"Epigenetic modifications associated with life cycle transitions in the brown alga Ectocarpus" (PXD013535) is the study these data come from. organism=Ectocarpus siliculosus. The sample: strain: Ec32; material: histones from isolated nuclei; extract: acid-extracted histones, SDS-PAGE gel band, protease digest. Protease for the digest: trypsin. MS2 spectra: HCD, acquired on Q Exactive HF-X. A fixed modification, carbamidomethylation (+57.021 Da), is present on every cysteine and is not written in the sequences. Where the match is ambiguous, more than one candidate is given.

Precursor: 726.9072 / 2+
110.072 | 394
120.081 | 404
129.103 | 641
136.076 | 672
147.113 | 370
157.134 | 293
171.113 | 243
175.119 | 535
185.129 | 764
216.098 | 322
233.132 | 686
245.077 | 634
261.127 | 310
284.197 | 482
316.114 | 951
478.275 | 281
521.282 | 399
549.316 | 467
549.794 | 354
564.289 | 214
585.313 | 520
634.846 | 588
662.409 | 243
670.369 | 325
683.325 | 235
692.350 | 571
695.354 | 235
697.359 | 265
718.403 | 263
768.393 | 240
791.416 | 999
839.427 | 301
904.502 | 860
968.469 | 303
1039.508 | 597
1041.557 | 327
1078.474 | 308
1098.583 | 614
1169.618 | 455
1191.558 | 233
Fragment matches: 110.07 = immonium H; 120.08 = immonium F; 157.13 = a2; 171.11 = int AV; 175.12 = y1; 185.13 = b2; 284.20 = b3; 478.28 = int HLVQ; 521.28 = y8++; 549.32 = b6; 549.79 = y9++; 564.29 = y4; 585.31 = y10++; 634.85 = y11++; 670.37 = y12++; 692.35 = y5; 791.42 = y6; 904.50 = y7; 1041.56 = y8; 1098.58 = y9; 1169.62 = y10
Best match: LAVAGHLVQQNFR - secure, 99%
Error: +0.1 ppm
Matched intensity: 56%
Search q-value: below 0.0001
Measured neutral mass: 1451.800 Da
Order taken from the database: Q10-F12